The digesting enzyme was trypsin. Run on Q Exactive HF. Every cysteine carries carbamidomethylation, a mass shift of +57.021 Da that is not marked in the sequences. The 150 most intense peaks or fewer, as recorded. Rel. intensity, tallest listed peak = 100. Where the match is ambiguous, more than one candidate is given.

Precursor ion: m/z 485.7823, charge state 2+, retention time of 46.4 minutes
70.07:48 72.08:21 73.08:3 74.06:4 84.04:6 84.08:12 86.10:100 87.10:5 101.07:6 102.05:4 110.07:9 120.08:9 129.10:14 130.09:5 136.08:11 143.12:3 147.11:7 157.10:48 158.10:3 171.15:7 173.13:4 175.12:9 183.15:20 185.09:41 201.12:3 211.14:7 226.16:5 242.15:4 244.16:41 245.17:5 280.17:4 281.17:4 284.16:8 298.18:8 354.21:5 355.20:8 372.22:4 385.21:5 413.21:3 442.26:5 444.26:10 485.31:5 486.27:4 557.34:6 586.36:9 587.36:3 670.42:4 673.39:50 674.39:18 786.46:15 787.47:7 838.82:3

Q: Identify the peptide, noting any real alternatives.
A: SPISTIQPK
Confidence: high, 99%

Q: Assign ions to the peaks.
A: y1 +K (147.11) | y2 +P (244.16) | y3 +Q (372.22) | y5 +TI (586.36) | y6 +S (673.39) | y7 +I (786.46) | y8++ +P (442.26) | b2 +SP (185.09) | b3 +I (298.18) | b4 +S (385.21) | y1-H2O (129.10) | y1-NH3 (130.09) | y2-H2O (226.16) | y3-H2O (354.21) | y3-NH3 (355.20) | b3-H2O (280.17) | a2 (157.10) | internal IS-CO (173.13) | internal PI-CO (183.15) | internal IS (201.12) | internal PI (211.14) | internal IQ (242.15) | imm(P) (70.07) | imm(T) (74.06) | imm(Q-NH3) (84.04) | imm(K-NH3) (84.08) | imm(L/I) (86.10) | imm(Q) (101.07) | imm(L/I) 13C (87.10) | a2 13C (158.10) | y2 13C (245.17) | y5 13C (587.36) | y6 13C (674.39) | y7 13C (787.47)

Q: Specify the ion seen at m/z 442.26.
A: The ion y8++ accounts for m/z 442.26: the last 8 residues (PISTIQPK), charge 2+.

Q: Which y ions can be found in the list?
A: y1, y2, y3, y5, y6, y7 and y8.

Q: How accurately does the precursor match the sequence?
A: The calculated m/z equals 485.7820; accordingly, the error equals +0.6 ppm.